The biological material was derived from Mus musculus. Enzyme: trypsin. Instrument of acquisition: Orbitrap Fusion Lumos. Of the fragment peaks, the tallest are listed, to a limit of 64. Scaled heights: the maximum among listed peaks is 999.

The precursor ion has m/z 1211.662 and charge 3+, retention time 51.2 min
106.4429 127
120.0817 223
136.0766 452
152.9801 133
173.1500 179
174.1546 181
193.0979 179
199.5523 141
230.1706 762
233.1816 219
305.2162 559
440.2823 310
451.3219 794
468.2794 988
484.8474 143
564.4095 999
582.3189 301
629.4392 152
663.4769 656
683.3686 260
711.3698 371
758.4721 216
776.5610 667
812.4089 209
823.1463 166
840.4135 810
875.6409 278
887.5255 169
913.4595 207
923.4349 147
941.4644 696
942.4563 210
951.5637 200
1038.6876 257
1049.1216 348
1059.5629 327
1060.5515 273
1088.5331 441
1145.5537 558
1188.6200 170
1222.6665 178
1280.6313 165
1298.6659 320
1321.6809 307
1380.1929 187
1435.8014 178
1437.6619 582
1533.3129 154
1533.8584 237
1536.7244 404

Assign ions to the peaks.
y(1) +K(tmtpro) 451.3219
y(2) +L 564.4095
y(3) +V 663.4769
y(4) +L 776.5610
y(5) +V 875.6409
y(6) +Y 1038.6876
y(13)(2+) 1049.1216
b(1) +(tmtpro)-Y 468.2794
b(2) +N 582.3189
b(3) +E 711.3698
b(4) +E 840.4135
b(5) +T 941.4644
b(6) +F 1088.5331
b(7) +G 1145.5537
b(9) +YE 1437.6619
b(10) +V 1536.7244
b(5)-H2O 923.4349
a(1) 440.2823
a(3) 683.3686
a(5) 913.4595
int. PVK(tmtpro) 629.4392
int. PVK(tmtpro)EE 887.5255
Imm-F 120.0817
Imm-Y 136.0766
tag ion 305.2162

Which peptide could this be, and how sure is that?
- (tmtpro)-YNEETFGYEVPVK(tmtpro)EEGDYVLVLK(tmtpro) [confident]

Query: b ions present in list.
b1, b2, b3, b4, b5, b6, b7, b9 and b10.

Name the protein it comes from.
Malectin (Mlec, Q6ZQI3), residues 103 to 125.

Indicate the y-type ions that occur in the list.
y1, y2, y3, y4, y5, y6 and y13.